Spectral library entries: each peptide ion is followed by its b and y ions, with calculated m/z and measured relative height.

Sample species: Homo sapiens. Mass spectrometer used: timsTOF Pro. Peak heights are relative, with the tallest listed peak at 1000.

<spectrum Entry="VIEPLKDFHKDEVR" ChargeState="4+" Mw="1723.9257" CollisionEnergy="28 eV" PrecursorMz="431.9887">
<MZ>692.373 518.257 646.352 643.846 274.187 587.304 930.479 392.209 783.411 465.743 604.345 1045.506 403.230 1173.601 523.257 342.202</MZ>
<y>1000 933 883 581 564 564 374 346 346 341 324 285 279 224 218 129</y>
<ann>"y11^2" "y4" "y5" "y10^2" "y2" "y9^2" "y7" "y6^2" "y6" "y7^2" "b10^2" "y8" "y3" "y9" "y8^2" "b3"</ann>
</spectrum>

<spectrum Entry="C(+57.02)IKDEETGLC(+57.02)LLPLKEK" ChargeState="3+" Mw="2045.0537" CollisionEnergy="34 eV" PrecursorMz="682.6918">
<MZ>614.387 727.471 500.797 467.203 557.339 523.745 886.977 840.555 307.697 603.760 438.692 933.398 775.329 274.122 765.371 646.286 1206.513 517.334 585.849 822.929 276.155 517.244 660.302 1000.586 1046.482 765.416 1319.597 943.519 716.844 876.377 404.250 388.168 636.373 1113.670 1170.692</MZ>
<y>1000 430 208 191 163 162 159 152 146 132 131 114 101 100 93 84 84 80 75 73 65 59 59 59 58 51 48 46 37 37 30 21 21 17 15</y>
<ann>"y5" "y6" "y8^2" "b8^2" "y9^2" "b9^2" "y15^2" "y7" "y5^2" "b10^2" "b7^2" "b8" "b6" "b2" "b13^2" "b5" "b10" "y4" "y10^2" "y14^2" "y2" "b4" "b11^2" "y8" "b9" "y13^2" "b11" "y16^2" "b12^2" "b7" "y3" "b6^2" "y11^2" "y9" "y10"</ann>
</spectrum>

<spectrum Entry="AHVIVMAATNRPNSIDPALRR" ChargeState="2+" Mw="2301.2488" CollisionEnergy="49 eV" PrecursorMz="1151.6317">
<MZ>722.402 1690.869 927.537 308.172 612.394</MZ>
<y>1000 659 317 293 268</y>
<ann>"b7" "b16" "y8" "b3" "y5"</ann>
</spectrum>

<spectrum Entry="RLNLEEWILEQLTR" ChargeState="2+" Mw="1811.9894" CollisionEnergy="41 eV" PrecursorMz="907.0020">
<MZ>276.167 646.352 1316.684 626.362 384.235 755.405 1543.812 759.436 1187.642 517.309 1058.599 1429.769 1167.652 1296.695</MZ>
<y>1000 885 759 678 667 552 517 483 391 345 126 126 115 115</y>
<ann>"y2" "y5" "y10" "b5" "b3" "b6" "y12" "y6" "y9" "y4" "y8" "y11" "b9" "b10"</ann>
</spectrum>

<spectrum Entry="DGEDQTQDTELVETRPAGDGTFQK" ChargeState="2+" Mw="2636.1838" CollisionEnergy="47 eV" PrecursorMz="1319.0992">
<MZ>580.309 774.290 422.240 523.287 889.317</MZ>
<y>1000 849 679 509 226</y>
<ann>"y5" "b7" "y3" "y4" "b8"</ann>
</spectrum>

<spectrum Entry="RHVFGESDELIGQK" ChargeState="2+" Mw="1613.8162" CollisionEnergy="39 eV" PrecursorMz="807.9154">
<MZ>332.193 445.277 726.368 928.427 1057.470 1283.638 1170.554 275.171 540.304 687.404 393.236 558.361 1075.527 802.430 294.167 1018.505 1458.722 1340.659 889.463 1468.718 597.326 1222.595 813.400</MZ>
<y>1000 800 554 541 413 371 364 357 318 315 285 213 207 187 171 167 161 151 148 115 95 95 72</y>
<ann>"y3" "y4" "b6" "b8" "b9" "b11" "b10" "y2" "b4" "y6" "b3" "y5" "y10" "y7" "b2" "y9" "y13" "b12" "y8" "b13" "b5" "y11" "b7"</ann>
</spectrum>

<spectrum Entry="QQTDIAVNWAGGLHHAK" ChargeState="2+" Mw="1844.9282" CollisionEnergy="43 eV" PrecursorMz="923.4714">
<MZ>719.395 976.511 790.432 756.389 586.283 1488.771 657.320 473.199 492.268 605.352 355.209 257.124 1260.660 662.373 1373.744 1090.554</MZ>
<y>1000 515 462 394 348 348 318 288 288 250 205 167 167 83 83 76</y>
<ann>"y7" "y9" "y8" "b7" "b5" "y14" "b6" "b4" "y4" "y5" "y3" "b2" "y12" "y6" "y13" "y10"</ann>
</spectrum>